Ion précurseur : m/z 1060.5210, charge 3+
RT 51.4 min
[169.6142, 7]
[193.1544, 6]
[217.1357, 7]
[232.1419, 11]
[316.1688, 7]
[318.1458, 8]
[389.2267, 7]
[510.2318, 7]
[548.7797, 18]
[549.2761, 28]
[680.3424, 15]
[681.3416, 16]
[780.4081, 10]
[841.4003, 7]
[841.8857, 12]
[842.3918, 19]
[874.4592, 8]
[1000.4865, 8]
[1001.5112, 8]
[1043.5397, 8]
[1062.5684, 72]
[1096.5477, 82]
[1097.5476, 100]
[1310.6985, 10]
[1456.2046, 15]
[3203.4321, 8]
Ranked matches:
* TGLPFATMFMDKTALDETLPGYVGLYDGR | 0.60
Ions assigned: y2 232.1419, y4 510.2318, y6 680.3424, y10 1096.5477, y10 2+ 548.7797, y12 1310.6985, int. PFA 316.1688, int. PGY 318.1458, y10 isotope 1097.5476

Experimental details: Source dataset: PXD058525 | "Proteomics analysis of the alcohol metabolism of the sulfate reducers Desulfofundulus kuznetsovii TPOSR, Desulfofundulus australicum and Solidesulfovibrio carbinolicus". Recorded for this sample: material: cells; genotype: wild type; treatment: electron donor: methanol; dose: 20 mM; medium: sulfate basal medium with cobalt and vitamin B12; time: mid-exponential phase. Digested with trypsin. Mass spectrometer Orbitrap Exploris 480, fragmentation HCD.